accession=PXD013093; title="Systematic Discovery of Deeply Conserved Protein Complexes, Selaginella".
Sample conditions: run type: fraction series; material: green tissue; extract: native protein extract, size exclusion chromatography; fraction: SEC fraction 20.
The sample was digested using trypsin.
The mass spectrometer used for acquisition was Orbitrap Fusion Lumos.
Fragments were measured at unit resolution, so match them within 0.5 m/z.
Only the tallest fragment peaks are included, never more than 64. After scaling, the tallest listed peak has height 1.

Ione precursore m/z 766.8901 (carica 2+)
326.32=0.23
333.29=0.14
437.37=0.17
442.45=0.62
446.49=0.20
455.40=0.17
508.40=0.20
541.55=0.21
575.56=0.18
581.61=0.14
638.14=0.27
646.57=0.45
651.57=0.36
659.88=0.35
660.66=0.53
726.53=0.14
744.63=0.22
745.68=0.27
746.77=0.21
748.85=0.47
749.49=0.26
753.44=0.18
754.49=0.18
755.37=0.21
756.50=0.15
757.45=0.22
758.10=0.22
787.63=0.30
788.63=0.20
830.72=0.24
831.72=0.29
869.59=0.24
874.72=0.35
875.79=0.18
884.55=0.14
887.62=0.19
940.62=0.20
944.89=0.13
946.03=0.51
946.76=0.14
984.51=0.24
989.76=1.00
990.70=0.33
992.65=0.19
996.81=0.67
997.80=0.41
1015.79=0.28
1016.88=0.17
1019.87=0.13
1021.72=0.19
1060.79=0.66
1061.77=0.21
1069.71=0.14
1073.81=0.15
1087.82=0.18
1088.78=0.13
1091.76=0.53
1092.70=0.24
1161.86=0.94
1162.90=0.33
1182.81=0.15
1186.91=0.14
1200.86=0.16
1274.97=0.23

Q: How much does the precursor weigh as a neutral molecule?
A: It is 1531.766 Da, since (m/z − 1.00728) × 2 gives that value.

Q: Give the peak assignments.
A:
* 989.76 = y9
* 1161.86 = y11
* 1060.79 = y10
* 646.57 = y6
* 874.72 = y8
* 990.70 = y9 M+1
* 1162.90 = y11 M+1
* 638.14 = y12^2
* 869.59 = b8-18
* 1274.97 = y12
* 758.10 = p-18^2
* 1061.77 = y10 M+1
* 446.49 = y4
* 940.62 = b9-18
* 887.62 = b8
* 875.79 = y8 M+1
* 575.56 = y5
* 1087.82 = b10
* 455.40 = b4-18
* 1200.86 = b11
* 1182.81 = b11-18
* 581.61 = y11^2
* 1069.71 = b10-18
* 333.29 = y3
* 1088.78 = b10 M+1

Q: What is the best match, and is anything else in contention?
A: EEITADDIAEIVSK
Certainty: almost certain, 99%
Alternatives: none

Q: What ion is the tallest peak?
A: m/z 989.76, ion y9, the last 9 residues (DDIAEIVSK), charge 1+.